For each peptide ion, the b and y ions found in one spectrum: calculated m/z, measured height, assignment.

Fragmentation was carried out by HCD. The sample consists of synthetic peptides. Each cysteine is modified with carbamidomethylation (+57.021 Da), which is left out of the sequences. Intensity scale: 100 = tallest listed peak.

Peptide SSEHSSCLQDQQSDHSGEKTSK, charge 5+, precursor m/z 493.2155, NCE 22
{175.071, 22} (b2),{388.137, 24} (b7²⁺),{444.544, 15} (y12³⁺),{444.679, 36} (b8²⁺),{482.887, 73} (y13³⁺),
{508.709, 18} (b9²⁺),{525.573, 76} (y14³⁺),{538.254, 100} (y10²⁺),{563.268, 41} (y15³⁺),{566.222, 19} (b10²⁺),
{602.284, 70} (y11²⁺),{616.611, 15} (y16³⁺),{630.251, 15} (b11²⁺),{666.313, 15} (y12²⁺),{723.826, 44} (y13²⁺),
{775.268, 31} (b7),{787.856, 18} (y14²⁺),{888.352, 12} (b8)

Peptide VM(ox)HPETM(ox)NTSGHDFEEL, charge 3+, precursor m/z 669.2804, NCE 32
{132.102, 100} (y1),{247.111, 13} (b2),{261.145, 8} (y2),{305.636, 1} (b5²⁺),{356.160, 5} (b6²⁺),
{384.170, 54} (b3),{429.678, 6} (b7²⁺),{486.699, 5} (b8²⁺),{537.223, 7} (b9²⁺),{609.250, 2} (b11²⁺),
{610.265, 11} (b5),{677.779, 8} (b12²⁺),{711.313, 8} (b6),{735.293, 31} (b13²⁺),{789.341, 3} (y6),
{808.827, 12} (b14²⁺),{811.836, 2} (y14²⁺),{846.363, 3} (y7),{858.348, 8} (b7),{873.348, 31} (b15²⁺),
{880.365, 2} (y15²⁺),{933.395, 12} (y8),{937.870, 17} (b16²⁺),{972.391, 8} (b8),{1034.443, 4} (y9),
{1073.439, 3} (b9),{1148.485, 2} (y10),{1217.493, 3} (b11)

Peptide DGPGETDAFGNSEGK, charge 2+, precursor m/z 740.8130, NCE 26
{147.113, 2} (y1),{173.056, 1} (b2),{204.134, 12} (y2),{270.108, 4} (b3),{327.130, 8} (b4),
{333.177, 4} (y3),{420.209, 10} (y4),{456.173, 21} (b5),{534.252, 4} (y5),{557.220, 7} (b6),
{591.273, 30} (y6),{606.262, 1} (y12²⁺),{654.789, 100} (y13²⁺),{672.247, 4} (b7),{683.299, 12} (y14²⁺),
{738.342, 24} (y7),{743.284, 6} (b8),{809.379, 18} (y8),{890.353, 5} (b9),{924.406, 27} (y9),
{947.374, 1} (b10),{1025.453, 57} (y10),{1061.417, 1} (b11),{1148.449, 1} (b12),{1154.496, 11} (y11),
{1211.517, 12} (y12),{1277.492, 1} (b13),{1308.570, 1} (y13)

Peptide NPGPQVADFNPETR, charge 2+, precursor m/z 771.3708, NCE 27
{175.119, 3} (y1),{212.103, 13} (b2),{269.124, 3} (b3),{276.167, 8} (y2),{366.177, 2} (b4),
{494.236, 2} (b5),{502.262, 17} (y4),{593.304, 5} (b6),{616.305, 9} (y5),{637.312, 31} (y11²⁺),
{664.341, 2} (b7),{665.823, 15} (y12²⁺),{714.349, 100} (y13²⁺),{763.373, 24} (y6),{779.368, 2} (b8),
{878.400, 25} (y7),{926.437, 1} (b9),{949.437, 59} (y8),{1040.480, 1} (b10),{1048.506, 26} (y9),
{1176.564, 7} (y10),{1266.575, 1} (b12),{1273.617, 29} (y11),{1330.639, 17} (y12)

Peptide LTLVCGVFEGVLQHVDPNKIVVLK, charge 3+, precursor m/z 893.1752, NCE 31
{147.113, 9} (y1),{215.139, 42} (b2),{328.223, 26} (b3),{359.265, 9} (y3),{427.292, 11} (b4),
{458.334, 9} (y4),{631.385, 11} (y11²⁺),{830.001, 16} (y15²⁺),{910.608, 29} (y8),{968.057, 57} (y17²⁺),
{1046.102, 62} (y19²⁺),{1126.117, 100} (y20²⁺),{1175.651, 41} (y21²⁺),{1232.193, 12} (y22²⁺)

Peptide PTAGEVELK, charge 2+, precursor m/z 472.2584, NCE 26
{147.113, 11} (y1),{199.108, 37} (b2),{260.197, 26} (y2),{270.145, 7} (b3),{327.166, 1} (b4),
{389.239, 5} (y3),{456.209, 6} (b5),{488.308, 7} (y4),{555.277, 6} (b6),{617.350, 3} (y5),
{674.372, 27} (y6),{684.320, 14} (b7),{745.409, 100} (y7),{797.404, 3} (b8),{846.457, 80} (y8)

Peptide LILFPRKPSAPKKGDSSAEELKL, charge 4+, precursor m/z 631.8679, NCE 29
{132.102, 2} (y1),{227.175, 38} (b2),{260.197, 14} (y2),{340.259, 6} (b3),{373.281, 6} (y3),
{502.324, 2} (y4),{550.335, 1} (b15³⁺),{552.965, 2} (y16³⁺),{562.353, 3} (b10²⁺),{588.809, 3} (y11²⁺),
{631.366, 2} (y5),{675.049, 4} (b19³⁺),{680.048, 16} (y19³⁺),{701.383, 3} (y13²⁺),{702.403, 2} (y6),
{718.064, 11} (b20³⁺),{729.071, 28} (y20³⁺),{755.758, 4} (b21³⁺),{766.765, 100} (y21³⁺),{798.457, 1} (b22³⁺),
{804.460, 10} (y22³⁺),{876.467, 3} (y8),{892.991, 1} (y17²⁺),{1012.070, 2} (b19²⁺),{1019.568, 2} (y19²⁺),
{1048.516, 4} (y10),{1076.592, 5} (b20²⁺),{1123.699, 1} (b10),{1133.134, 1} (b21²⁺),{1176.611, 2} (y11)

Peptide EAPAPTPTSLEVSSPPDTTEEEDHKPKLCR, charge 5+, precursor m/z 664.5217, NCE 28
{175.119, 5} (y1),{201.087, 6} (b2),{298.140, 4} (b3),{335.150, 2} (y2),{369.177, 3} (b4),
{448.234, 4} (y3),{466.230, 3} (b5),{469.771, 10} (y7²⁺),{527.285, 1} (y8²⁺),{567.277, 4} (b6),
{618.960, 8} (y15³⁺),{651.311, 100} (y16³⁺),{656.327, 7} (y10²⁺),{673.381, 22} (y5),{680.321, 7} (y17³⁺),
{709.332, 3} (y18³⁺),{720.849, 4} (y11²⁺),{742.355, 2} (y19³⁺),{771.372, 7} (y12²⁺),{785.369, 2} (y20³⁺),
{821.896, 7} (y13²⁺),{852.410, 3} (b9),{879.410, 5} (y14²⁺),{927.936, 32} (y15²⁺),{938.535, 5} (y7),
{965.494, 3} (b10),{976.463, 23} (y16²⁺),{995.484, 1} (b28³⁺),{1019.979, 5} (y17²⁺),{1063.495, 6} (y18²⁺),
{1094.536, 3} (b11),{1113.029, 2} (y19²⁺)

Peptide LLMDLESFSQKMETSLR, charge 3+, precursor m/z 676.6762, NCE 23
{175.119, 1} (y1),{227.175, 26} (b2),{358.216, 1} (b3),{432.734, 1} (y7²⁺),{473.243, 3} (b4),
{476.283, 1} (y4),{496.763, 1} (y8²⁺),{540.279, 2} (y9²⁺),{586.327, 2} (b5),{605.325, 2} (y5),
{613.814, 1} (y10²⁺),{646.831, 1} (b11²⁺),{657.330, 7} (y11²⁺),{715.370, 1} (b6),{721.851, 11} (y12²⁺),
{736.366, 1} (y6),{776.873, 1} (b13²⁺),{778.393, 10} (y13²⁺),{835.906, 24} (y14²⁺),{864.461, 1} (y7),
{901.427, 100} (y15²⁺),{949.470, 1} (b8),{957.969, 10} (y16²⁺),{1079.551, 1} (y9)

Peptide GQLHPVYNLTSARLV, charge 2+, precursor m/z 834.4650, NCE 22
{186.087, 4} (b2),{299.171, 4} (b3),{436.230, 84} (b4),{458.309, 2} (y4),{533.283, 3} (b5),
{545.341, 4} (y5),{616.854, 2} (y11²⁺),{632.352, 6} (b6),{646.388, 4} (y6),{685.383, 27} (y12²⁺),
{719.383, 10} (b13²⁺),{741.925, 15} (y13²⁺),{775.926, 15} (b14²⁺),{795.415, 3} (b7),{805.954, 2} (y14²⁺),
{873.515, 5} (y8),{1022.542, 3} (b9),{1036.579, 7} (y9),{1135.647, 3} (y10),{1232.700, 100} (y11),
{1369.759, 4} (y12)

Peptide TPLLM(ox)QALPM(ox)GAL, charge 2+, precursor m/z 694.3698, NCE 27
{132.102, 11} (y1),{199.108, 1} (b2),{203.139, 6} (y2),{260.160, 6} (y3),{312.192, 2} (b3),
{407.196, 4} (y4),{425.276, 3} (b4),{504.249, 100} (y5),{572.311, 7} (b5),{617.333, 5} (y6),
{700.370, 6} (b6),{771.407, 26} (b7),{884.491, 98} (b8),{981.544, 1} (b9),{1128.579, 5} (b10),
{1185.601, 3} (b11),{1189.632, 2} (y11),{1256.638, 2} (b12)

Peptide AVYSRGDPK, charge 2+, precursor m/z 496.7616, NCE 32
{147.113, 18} (y1),{171.113, 3} (b2),{244.166, 81} (y2),{334.176, 1} (b3),{359.193, 1} (y3),
{577.309, 2} (b5),{634.331, 1} (b6),{659.347, 1} (y6),{749.358, 100} (b7),{822.410, 6} (y7),
{846.410, 1} (b8)